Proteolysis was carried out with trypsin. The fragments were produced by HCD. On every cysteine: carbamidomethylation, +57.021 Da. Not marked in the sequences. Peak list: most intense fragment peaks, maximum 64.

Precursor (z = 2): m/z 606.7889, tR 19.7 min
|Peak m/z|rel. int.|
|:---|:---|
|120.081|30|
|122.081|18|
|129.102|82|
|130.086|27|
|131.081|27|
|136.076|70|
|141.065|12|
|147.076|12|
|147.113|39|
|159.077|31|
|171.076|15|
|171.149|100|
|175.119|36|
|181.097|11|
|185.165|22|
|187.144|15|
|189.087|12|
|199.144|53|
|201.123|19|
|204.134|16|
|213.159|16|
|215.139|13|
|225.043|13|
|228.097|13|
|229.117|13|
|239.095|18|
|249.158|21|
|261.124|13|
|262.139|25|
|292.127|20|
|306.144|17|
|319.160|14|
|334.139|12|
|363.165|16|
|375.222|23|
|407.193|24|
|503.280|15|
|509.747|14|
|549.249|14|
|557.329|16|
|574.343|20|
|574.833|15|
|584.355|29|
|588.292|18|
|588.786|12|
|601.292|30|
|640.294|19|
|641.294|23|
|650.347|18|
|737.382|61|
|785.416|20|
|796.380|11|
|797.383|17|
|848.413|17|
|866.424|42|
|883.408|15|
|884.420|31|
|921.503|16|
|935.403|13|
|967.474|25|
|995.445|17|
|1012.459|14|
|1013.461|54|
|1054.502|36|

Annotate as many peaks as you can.
y1 = 147.113, y2 = 262.139, y3 = 375.222, y4 = 503.280, y5 = 650.347, y6 = 737.382, y7 = 866.424, y8 = 967.474, y9 = 1054.502, b2 = 159.077, y1-H2O = 129.102, y1-NH3 = 130.086, y7-H2O = 848.413, b2-H2O = 141.065, b3-H2O = 228.097, a2 = 131.081, internal SFQ = 363.165, F immonium = 120.081

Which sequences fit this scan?
- GTSTESFQIDK	0.99

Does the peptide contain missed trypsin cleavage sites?
The peptide contains none.

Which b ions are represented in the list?
b2.